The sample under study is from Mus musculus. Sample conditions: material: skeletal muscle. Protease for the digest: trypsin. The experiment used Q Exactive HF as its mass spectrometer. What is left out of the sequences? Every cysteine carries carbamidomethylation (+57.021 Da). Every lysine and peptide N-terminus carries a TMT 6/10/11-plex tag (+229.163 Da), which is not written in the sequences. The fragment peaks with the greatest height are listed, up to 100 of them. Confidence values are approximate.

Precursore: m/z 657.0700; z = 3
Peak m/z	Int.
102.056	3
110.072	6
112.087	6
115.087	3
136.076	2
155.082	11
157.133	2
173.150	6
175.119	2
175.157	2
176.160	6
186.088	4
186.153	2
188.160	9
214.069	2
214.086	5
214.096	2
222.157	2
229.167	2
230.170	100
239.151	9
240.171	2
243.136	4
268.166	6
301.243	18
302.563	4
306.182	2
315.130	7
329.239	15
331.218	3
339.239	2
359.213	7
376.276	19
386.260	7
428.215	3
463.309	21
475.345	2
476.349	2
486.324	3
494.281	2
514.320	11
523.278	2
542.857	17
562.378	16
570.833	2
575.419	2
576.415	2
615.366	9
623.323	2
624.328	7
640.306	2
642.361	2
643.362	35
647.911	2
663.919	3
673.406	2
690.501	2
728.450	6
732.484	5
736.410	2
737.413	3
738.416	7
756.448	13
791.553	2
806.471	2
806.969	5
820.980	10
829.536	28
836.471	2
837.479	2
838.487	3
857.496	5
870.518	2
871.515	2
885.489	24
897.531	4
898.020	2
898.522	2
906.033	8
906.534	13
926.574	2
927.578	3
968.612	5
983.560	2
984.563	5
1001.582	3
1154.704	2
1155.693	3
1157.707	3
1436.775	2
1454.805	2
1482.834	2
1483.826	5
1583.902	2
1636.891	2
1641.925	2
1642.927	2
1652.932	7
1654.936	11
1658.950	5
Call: VGQEIEVRPGIVSK
Confidence: 0.99
Elemental formula: C82[13C]8H155N21[15N]2O25
Calculated monoisotopic mass: 1968.1774 Da
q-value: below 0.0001
Observed mass: 1968.188 Da
Ions assigned: 102.06: immonium E, 112.09: immonium R-NH3, 155.08: internal PG, 186.09: internal GQ, 230.17: whole tag, 243.14: internal EI, 268.17: internal PGI, 301.24: a1, 315.13: internal GQE, 329.24: b1, 376.28: y1, 386.26: b2, 428.22: internal GQEI, 463.31: y2, 486.32: a3, 514.32: b3, 542.86: y8^2, 562.38: y3, 570.83: b8^2, 615.37: a4, 643.36: b4, 663.92: y10^2, 728.45: a5, 732.48: y5, 756.45: b5, 820.98: y13^2, 829.54: y6, 857.50: a6, 885.49: b6, 968.61: y7-NH3, 984.56: b7